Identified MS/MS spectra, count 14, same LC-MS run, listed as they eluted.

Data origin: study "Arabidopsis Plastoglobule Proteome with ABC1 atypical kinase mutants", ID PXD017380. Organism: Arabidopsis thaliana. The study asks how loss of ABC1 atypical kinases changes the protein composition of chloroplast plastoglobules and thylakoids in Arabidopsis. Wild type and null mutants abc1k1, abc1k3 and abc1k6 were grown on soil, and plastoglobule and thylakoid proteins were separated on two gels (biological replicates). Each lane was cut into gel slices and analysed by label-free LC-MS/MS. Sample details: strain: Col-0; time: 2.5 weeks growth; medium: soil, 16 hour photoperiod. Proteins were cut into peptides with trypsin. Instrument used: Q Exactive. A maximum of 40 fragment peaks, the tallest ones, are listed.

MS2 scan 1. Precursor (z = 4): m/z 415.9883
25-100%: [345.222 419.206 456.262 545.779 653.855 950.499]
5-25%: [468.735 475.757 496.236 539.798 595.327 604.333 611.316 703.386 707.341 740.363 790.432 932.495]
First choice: ALAVVEKPIEEHTPK 90%
Fragment ions: 611.316: y5; 740.363: y6 +E; 950.499: y8 +PI; 475.757: y8++; 539.798: y9++ +K; 653.855: y11++ +VE; 703.386: y12++ +V; 932.495: y8-H2O; 707.341: int PIEEHT

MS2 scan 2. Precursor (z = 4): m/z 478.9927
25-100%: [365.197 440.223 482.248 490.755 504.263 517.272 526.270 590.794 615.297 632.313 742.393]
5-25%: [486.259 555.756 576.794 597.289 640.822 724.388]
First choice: HLNLTYHTAETQEDIK 99%
Fragment ions: 504.263: y4; 632.313: y5 +Q; 365.197: b3 +HLN; 742.393: b6 +LTY; 440.223: b7++ +H; 490.755: b8++ +T; 526.270: b9++ +A; 590.794: b10++ +E; 486.259: y4-H2O; 615.297: y5-NH3; 724.388: b6-H2O; 517.272: b9-H2O++

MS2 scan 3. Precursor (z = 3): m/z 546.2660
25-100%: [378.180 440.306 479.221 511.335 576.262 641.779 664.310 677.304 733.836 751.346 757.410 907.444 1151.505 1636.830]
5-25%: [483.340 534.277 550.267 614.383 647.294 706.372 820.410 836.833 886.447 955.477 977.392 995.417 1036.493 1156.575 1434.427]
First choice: GILAMDESNATC[+71.0371]GKR 90%
Fragment ions: 534.277: y4; 706.372: y6 +AT; 820.410: y7 +N; 907.444: y8 +S; 1036.493: y9 +E; 1151.505: y10 +D; 576.262: y10++; 641.779: y11++ +M; 677.304: y12++ +A; 733.836: y13++ +L

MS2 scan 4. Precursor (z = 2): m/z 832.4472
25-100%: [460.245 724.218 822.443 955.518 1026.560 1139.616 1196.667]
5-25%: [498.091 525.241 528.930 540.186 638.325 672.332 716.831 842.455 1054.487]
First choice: AASTHGIALVAPDTSPR 90%
Fragment ions: 460.245: y4; 672.332: y6 +PD; 955.518: y9 +LVA; 1026.560: y10 +A; 1196.667: y12 +GI; 525.241: b6; 638.325: b7 +I; 822.443: b9 +AL

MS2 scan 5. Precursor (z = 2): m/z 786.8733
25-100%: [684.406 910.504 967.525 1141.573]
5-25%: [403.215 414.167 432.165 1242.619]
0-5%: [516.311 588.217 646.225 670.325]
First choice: TDNTC[+71.0371]GPEPALVER 90%
Fragment ions: 516.311: y4; 684.406: y6 +PA; 910.504: y8 +PE; 967.525: y9 +G; 1141.573: y10 +C[+71.0371]; 1242.619: y11 +T; 670.325: y12-NH3++; 414.167: b4-H2O

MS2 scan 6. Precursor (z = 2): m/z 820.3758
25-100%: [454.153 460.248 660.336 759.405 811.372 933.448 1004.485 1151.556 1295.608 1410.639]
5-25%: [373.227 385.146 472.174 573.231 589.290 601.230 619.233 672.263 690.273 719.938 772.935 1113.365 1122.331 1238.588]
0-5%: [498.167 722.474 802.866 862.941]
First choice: QTDGSFAC[+71.0371]VAESPTR 90%
Fragment ions: 460.248: y4; 589.290: y5 +E; 660.336: y6 +A; 759.405: y7 +V; 933.448: y8 +C[+71.0371]; 1004.485: y9 +A; 1151.556: y10 +F; 1238.588: y11 +S; 1295.608: y12 +G; 1410.639: y13 +D; 472.174: b5-NH3; 619.233: b6-NH3; 690.273: b7-NH3; 811.372: precursor-H2O++

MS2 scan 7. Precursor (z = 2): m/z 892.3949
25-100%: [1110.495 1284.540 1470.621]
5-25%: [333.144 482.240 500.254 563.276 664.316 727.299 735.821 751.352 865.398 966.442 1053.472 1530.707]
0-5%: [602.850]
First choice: EAIWC[+71.0371]GSTNSTTEEGK 90%
Fragment ions: 563.276: y5; 664.316: y6 +T; 751.352: y7 +S; 865.398: y8 +N; 966.442: y9 +T; 1053.472: y10 +S; 1110.495: y11 +G; 1284.540: y12 +C[+71.0371]; 1470.621: y13 +W; 735.821: y13++; 500.254: b4; 727.299: y13-NH3++; 482.240: b4-H2O

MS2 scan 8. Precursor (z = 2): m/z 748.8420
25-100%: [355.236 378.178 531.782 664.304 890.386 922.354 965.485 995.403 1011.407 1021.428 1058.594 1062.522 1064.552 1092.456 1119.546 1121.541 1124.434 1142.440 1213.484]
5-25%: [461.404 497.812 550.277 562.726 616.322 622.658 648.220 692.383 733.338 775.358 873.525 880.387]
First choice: GILAM[+15.9949]DESNATC[+71.0371]GK 90%
Fragment ions: 378.178: y3 +C[+71.0371]GK; 664.304: y6 +NAT; 880.387: y8 +ES; 995.403: y9 +D; 1142.440: y10 +M[+15.9949]; 1213.484: y11 +A; 355.236: b4; 733.338: y7-H2O; 1124.434: y10-H2O; 562.726: y10-H2O++

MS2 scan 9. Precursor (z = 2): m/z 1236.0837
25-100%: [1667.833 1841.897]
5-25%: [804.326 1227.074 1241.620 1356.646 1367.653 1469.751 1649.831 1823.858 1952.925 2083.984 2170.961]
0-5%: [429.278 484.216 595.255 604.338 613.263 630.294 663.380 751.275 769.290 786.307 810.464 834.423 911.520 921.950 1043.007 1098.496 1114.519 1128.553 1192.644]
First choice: GTGTANQC[+71.0371]PTIDGGSETFSFKPGK 90%
Fragment ions: 429.278: y4; 663.380: y6 +SF; 810.464: y7 +F; 1241.620: y12; 1356.646: y13 +D; 1469.751: y14 +I; 1667.833: y16 +PT; 834.423: y16++; 1841.897: y17 +C[+71.0371]; 2083.984: y19 +NQ; 1128.553: y21++ +TA; 630.294: b7; 804.326: b8 +C[+71.0371]; 2170.961: b21; 1649.831: y16-H2O; 1823.858: y17-H2O; 1952.925: y18-NH3; 484.216: b6-H2O; 613.263: b7-NH3; 786.307: b8-H2O; 1098.496: b11-NH3; 1227.074: precursor-H2O++

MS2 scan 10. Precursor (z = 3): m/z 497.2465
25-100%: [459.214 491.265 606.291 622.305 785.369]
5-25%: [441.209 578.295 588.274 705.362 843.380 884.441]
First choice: KDNTFVYMC[+71.0371]GLK 90%
Fragment ions: 491.265: y4; 622.305: y5 +M; 785.369: y6 +Y; 884.441: y7 +V; 459.214: b4; 606.291: b5 +F; 705.362: b6 +V; 441.209: b4-H2O; 588.274: b5-H2O; 578.295: a5

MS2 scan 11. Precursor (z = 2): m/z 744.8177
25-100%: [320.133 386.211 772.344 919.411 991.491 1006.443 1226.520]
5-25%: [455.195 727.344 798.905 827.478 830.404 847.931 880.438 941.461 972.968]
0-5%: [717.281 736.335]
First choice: DFGYSFPC[+71.0371]DGPGR 90%
Fragment ions: 386.211: y4; 772.344: y7 +PC[+71.0371]D; 919.411: y8 +F; 1006.443: y9 +S; 1226.520: y11 +GY; 717.281: b6; 455.195: int FGYS

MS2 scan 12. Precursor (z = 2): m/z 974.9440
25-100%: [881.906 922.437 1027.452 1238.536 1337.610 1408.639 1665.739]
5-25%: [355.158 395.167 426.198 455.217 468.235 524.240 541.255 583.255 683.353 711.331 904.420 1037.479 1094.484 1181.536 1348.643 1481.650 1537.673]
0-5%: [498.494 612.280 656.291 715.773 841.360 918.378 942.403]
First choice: WPGAEAVGSGDPLEDFC[+71.0371]K 90%
Fragment ions: 468.235: y3 +FC[+71.0371]K; 583.255: y4 +D; 922.437: y7 +PLE; 1037.479: y8 +D; 1094.484: y9 +G; 1181.536: y10 +S; 1238.536: y11 +G; 1337.610: y12 +V; 1408.639: y13 +A; 1537.673: y14 +E; 1665.739: y16 +GA; 881.906: y17++ +P; 612.280: b6; 1027.452: b11; 1481.650: b15; 904.420: y7-H2O; 1348.643: b14-H2O; 426.198: int PGAEA; 455.217: int DPLE

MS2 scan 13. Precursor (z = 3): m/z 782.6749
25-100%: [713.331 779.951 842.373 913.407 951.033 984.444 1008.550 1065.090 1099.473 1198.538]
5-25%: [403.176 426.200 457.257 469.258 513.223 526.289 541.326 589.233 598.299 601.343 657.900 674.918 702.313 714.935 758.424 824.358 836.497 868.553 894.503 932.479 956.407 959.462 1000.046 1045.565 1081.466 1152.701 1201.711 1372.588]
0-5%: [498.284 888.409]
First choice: GEIC[+71.0371]DINGTC[+71.0371]VDAAEDEFFR 90%
Fragment ions: 469.258: y3 +FFR; 598.299: y4 +E; 713.331: y5 +D; 842.373: y6 +E; 913.407: y7 +A; 984.444: y8 +A; 1099.473: y9 +D; 1198.538: y10 +V; 1372.588: y11 +C[+71.0371]; 589.233: b5; 702.313: b6 +I; 824.358: y6-H2O; 1081.466: y9-H2O; 956.407: b9-H2O

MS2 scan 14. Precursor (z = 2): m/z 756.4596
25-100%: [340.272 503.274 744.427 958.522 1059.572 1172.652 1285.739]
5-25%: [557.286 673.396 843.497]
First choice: LILLTDVAGILENK 99%
Fragment ions: 673.396: y6; 744.427: y7 +A; 843.497: y8 +V; 958.522: y9 +D; 1059.572: y10 +T; 1172.652: y11 +L; 1285.739: y12 +L